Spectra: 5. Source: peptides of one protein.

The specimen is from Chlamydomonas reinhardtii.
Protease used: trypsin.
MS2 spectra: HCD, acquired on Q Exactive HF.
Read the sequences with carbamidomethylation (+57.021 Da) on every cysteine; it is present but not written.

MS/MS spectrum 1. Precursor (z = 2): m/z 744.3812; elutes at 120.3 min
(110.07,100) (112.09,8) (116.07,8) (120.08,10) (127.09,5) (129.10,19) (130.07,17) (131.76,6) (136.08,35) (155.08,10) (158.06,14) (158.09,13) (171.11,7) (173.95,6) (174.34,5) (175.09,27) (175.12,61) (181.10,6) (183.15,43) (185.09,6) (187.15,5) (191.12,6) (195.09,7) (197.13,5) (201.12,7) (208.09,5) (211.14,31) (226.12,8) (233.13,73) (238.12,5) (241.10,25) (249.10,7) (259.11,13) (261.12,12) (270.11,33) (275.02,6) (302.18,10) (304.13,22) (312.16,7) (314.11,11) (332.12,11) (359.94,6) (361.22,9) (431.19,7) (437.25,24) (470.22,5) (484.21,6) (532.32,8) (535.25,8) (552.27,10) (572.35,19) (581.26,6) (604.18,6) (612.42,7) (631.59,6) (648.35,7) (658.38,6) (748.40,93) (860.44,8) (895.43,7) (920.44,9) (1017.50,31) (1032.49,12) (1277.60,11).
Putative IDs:
* PLPYPGDPVDVYR (near certain, 99%)
Fragment annotation:
y(6)	748.40
y(1)	175.12
a(2)	183.15
Y immonium	136.08
internal PGD	270.11
y(9)	1017.50
b(2)	211.14
y(3)	437.25
y(1)-NH3	158.09
y(11)	1277.60
y(4)	552.27
y(8)	920.44
R-NH3 immonium	112.09
y(4)-NH3	535.25
internal DPV	312.16

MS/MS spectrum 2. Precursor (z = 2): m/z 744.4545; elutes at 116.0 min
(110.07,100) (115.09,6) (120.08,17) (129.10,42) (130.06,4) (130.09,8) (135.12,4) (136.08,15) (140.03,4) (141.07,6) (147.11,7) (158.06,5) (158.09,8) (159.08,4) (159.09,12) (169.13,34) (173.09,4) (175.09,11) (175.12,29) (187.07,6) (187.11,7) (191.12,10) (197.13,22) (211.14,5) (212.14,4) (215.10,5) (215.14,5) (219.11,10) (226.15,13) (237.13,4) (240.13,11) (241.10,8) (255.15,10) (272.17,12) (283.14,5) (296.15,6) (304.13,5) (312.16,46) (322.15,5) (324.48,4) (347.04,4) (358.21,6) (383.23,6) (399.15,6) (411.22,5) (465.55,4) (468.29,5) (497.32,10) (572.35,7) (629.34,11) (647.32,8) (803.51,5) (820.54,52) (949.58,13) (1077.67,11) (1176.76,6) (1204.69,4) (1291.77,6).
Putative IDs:
* PVDVKEPILPKPR (near certain, 99%)
Fragment annotation:
y(7)	820.54
b(3)	312.16
a(2)	169.13
y(1)	175.12
b(2)	197.13
y(8)	949.58
y(2)	272.17
y(9)	1077.67
y(2)-NH3	255.15
y(4)	497.32
y(1)-NH3	158.09
y(10)	1176.76
y(11)	1291.77
y(7)-NH3	803.51
b(4)	411.22

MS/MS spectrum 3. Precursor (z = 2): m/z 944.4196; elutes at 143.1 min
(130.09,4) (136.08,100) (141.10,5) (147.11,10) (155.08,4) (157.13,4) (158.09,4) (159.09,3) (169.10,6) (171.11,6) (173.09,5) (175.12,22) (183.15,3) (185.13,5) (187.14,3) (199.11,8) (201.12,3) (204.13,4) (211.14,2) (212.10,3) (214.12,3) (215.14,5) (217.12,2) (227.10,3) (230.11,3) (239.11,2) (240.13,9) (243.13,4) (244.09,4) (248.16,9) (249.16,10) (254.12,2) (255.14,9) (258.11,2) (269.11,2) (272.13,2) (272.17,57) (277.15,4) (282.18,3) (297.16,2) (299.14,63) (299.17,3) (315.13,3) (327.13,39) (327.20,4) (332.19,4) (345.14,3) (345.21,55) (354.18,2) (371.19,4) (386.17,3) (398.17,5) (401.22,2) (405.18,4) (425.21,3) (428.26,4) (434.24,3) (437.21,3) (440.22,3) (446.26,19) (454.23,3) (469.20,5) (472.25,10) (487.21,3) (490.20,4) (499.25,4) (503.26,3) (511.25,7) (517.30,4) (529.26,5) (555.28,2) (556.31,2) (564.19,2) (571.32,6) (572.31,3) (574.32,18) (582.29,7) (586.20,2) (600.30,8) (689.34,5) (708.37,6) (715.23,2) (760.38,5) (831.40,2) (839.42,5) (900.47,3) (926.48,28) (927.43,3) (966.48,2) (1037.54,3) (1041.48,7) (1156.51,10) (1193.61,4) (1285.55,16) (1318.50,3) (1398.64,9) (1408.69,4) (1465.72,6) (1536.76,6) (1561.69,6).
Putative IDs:
* YYYLEDDSMHVAEPR (near certain, 99%)
Fragment annotation:
Y immonium	136.08
a(2)	299.14
y(2)	272.17
b(2)	327.13
y(1)	175.12
y(11)	1285.55
internal YL-CO	249.16
y(4)	472.25
y(10)	1156.51
y(12)	1398.64
y(2)-NH3	255.14
internal EP-CO	199.11
y(9)	1041.48
y(13)	1561.69
internal VA	171.11
y(6)	708.37
y(5)	571.32
internal LE-CO	215.14
y(7)	839.42
y(1)-NH3	158.09
internal YL	277.15
b(3)	490.20
internal LE	243.13
internal HVAE	437.21
internal YYL	440.22
internal EP	227.10
y(3)	401.22
internal MH	269.11

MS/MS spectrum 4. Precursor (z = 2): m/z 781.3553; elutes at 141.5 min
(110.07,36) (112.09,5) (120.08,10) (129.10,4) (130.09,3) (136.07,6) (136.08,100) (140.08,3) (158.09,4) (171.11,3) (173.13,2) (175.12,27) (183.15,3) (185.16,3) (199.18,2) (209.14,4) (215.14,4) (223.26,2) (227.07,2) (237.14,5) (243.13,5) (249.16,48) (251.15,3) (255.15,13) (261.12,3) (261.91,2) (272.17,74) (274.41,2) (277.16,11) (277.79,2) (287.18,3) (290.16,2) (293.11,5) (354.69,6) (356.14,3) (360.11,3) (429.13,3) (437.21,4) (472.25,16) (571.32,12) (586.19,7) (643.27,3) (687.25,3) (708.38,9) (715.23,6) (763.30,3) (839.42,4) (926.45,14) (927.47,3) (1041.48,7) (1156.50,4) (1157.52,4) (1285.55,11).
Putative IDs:
* YLEDDSMHVAEPR (near certain, 99%)
Fragment annotation:
Y immonium	136.08
y(2)	272.17
a(2)	249.16
H immonium	110.07
y(1)	175.12
y(4)	472.25
y(8)	926.45
y(2)-NH3	255.15
y(5)	571.32
y(11)	1285.55
b(2)	277.16
y(6)	708.38
y(9)	1041.48
y(6)^2	354.69
internal HV	237.14
R-NH3 immonium	112.09
internal LE	243.13
y(7)	839.42
internal HVAE	437.21
y(10)	1156.50
internal HV-CO	209.14
internal LE-CO	215.14
y(1)-NH3	158.09
y(11)^2	643.27
internal EDD	360.11
internal VA	171.11
internal SMH	356.14

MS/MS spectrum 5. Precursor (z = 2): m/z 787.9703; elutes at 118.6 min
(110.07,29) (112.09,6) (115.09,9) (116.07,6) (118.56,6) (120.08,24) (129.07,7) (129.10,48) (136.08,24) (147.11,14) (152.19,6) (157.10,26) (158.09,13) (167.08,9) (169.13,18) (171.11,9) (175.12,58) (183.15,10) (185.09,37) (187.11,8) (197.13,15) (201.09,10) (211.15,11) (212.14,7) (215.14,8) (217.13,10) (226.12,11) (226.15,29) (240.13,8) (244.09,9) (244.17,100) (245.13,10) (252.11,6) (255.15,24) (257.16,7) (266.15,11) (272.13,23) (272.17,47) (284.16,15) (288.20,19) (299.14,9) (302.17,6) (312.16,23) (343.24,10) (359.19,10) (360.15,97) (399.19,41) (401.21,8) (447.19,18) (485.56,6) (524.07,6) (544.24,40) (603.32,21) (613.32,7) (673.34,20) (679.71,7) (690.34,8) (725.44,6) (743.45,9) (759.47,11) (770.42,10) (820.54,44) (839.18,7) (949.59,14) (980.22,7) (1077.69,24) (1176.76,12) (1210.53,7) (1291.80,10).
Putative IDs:
* SPVDVKEPILPKPR (near certain, 99%)
Fragment annotation:
y(1)	175.12
y(2)	272.17
y(7)	820.54
b(4)	399.19
b(2)	185.09
a(2)	157.10
y(2)-NH3	255.15
y(9)	1077.69
internal PVD	312.16
b(3)	284.16
y(8)	949.59
y(1)-NH3	158.09
y(10)	1176.76
b(3)-H2O	266.15
b(2)-H2O	167.08
R-NH3 immonium	112.09

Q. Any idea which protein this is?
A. RIB72 protein (CHLRE_02g091700v5, Q8LKK4).

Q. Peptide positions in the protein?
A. YYYLEDDSMHVAEPR (122-136), YLEDDSMHVAEPR (124-136), PLPYPGDPVDVYR (202-214), SPVDVKEPILPKPR (391-404), PVDVKEPILPKPR (392-404).

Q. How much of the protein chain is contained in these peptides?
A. 42 of 635 residues covered (7%).